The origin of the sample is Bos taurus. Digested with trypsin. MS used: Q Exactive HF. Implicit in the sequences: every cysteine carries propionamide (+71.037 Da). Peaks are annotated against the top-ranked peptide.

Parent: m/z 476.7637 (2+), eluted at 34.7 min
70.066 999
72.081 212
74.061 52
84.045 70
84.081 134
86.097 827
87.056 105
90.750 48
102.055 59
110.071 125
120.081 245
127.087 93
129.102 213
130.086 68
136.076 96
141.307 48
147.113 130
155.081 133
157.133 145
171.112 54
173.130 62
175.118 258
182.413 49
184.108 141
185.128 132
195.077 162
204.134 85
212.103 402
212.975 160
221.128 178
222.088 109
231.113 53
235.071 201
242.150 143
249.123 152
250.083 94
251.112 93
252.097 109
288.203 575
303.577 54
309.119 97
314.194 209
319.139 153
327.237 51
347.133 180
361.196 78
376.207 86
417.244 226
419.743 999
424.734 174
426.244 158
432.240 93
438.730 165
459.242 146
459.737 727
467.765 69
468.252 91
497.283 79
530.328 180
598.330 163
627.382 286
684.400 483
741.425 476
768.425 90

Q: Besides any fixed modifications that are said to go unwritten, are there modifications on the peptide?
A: The answer is no.

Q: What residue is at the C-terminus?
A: Arginine, i.e. R.

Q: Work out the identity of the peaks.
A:
* 70.066 = immonium P
* 84.045 = immonium E-H2O
* 86.097 = immonium L/I
* 87.056 = a1+
* 102.055 = immonium E
* 127.087 = internal-PG-CO
* 155.081 = internal-PG
* 175.118 = y1+
* 184.108 = a2+
* 195.077 = b2-NH3+
* 212.103 = b2+
* 251.112 = b3-H2O+
* 252.097 = b3-NH3+
* 288.203 = y2+
* 309.119 = b4-NH3+
* 314.194 = y5++
* 417.244 = y3+
* 419.743 = y8++
* 468.252 = precursor-NH3++
* 530.328 = y4+
* 627.382 = y5+
* 684.400 = y6+
* 741.425 = y7+

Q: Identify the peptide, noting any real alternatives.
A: NPGGPLEIR
Estimated confidence: 99%

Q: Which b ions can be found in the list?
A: b2.

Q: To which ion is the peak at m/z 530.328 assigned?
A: The signal at m/z 530.328 corresponds to y4+, namely the last 4 residues (LEIR), charge 1+.

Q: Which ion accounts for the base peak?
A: The annotation at m/z 419.743 is y8++, which stands for the last 8 residues (PGGPLEIR), charge 2+.